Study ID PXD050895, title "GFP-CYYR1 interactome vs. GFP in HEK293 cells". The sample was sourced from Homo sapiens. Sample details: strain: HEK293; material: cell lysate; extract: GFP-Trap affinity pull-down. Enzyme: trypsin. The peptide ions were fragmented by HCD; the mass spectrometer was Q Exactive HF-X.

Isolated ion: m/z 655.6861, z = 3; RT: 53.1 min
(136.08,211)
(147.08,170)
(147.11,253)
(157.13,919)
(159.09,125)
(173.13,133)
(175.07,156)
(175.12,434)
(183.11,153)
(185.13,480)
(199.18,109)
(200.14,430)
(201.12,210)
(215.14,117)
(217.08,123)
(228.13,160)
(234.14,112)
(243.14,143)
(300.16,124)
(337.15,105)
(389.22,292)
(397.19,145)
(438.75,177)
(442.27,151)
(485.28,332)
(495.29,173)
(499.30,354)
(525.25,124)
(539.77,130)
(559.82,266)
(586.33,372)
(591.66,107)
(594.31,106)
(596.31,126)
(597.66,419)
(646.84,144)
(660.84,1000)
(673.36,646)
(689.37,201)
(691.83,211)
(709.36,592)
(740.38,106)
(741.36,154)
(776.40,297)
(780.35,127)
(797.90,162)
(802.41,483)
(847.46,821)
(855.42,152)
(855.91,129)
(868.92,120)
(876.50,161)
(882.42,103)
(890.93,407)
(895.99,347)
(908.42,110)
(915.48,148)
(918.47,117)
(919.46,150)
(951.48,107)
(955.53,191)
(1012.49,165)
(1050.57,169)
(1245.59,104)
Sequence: SSPPLRTPDVLESSGPAVR
Match confidence: almost certain, 99%
Chemical formula: C84H141N25O29 | Theoretical neutral mass: 1964.0327 Da | Error: +1.9 ppm | Explained intensity: 32% | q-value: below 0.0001 | Organism: Homo sapiens | Observed mass: 1964.036 Da | Residues the ladder does not order: P4-D9, P16-V18
Ions assigned:
a2 147.08
b2 175.07
y1 175.12
y4 442.27
y5 499.30
y6 586.33
y17+++ 597.66
b12++ 646.84
y7 673.36
y8 802.41
y16++ 847.46
y17++ 895.99
y9 915.48
b9 951.48
b10 1050.57